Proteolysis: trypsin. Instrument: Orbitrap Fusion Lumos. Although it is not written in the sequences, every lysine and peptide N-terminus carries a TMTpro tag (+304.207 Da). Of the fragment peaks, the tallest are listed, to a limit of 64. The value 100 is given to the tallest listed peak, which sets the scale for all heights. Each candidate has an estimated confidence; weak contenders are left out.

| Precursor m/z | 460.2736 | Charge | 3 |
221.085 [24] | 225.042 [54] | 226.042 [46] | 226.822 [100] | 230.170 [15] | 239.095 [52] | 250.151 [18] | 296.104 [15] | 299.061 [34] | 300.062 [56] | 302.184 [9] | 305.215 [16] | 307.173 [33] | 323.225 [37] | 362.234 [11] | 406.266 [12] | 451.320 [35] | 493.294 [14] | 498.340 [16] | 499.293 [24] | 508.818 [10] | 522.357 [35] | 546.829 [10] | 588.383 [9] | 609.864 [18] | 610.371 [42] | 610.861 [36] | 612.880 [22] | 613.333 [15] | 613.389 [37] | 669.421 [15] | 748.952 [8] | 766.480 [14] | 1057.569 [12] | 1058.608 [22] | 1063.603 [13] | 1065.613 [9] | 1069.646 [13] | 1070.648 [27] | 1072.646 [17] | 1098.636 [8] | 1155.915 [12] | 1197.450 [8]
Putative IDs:
- GHNPFAK	99%
Elemental formula: C51[13C]14H101N13[15N]4O15 | Monoisotopic mass: 1377.8014 Da | Error: -1.8 ppm | Share of listed intensity explained: 21% | Bonds covered: 6 of 6 | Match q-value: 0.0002 | Neutral mass: 1377.799 Da
Peaks accounted for: y1 (451.320), y2 (522.357), b3++ (307.173), b2 (499.293), b2++ (250.151), intact tag (305.215), b3 (613.333), y3 (669.421), y4 (766.480), b1 (362.234)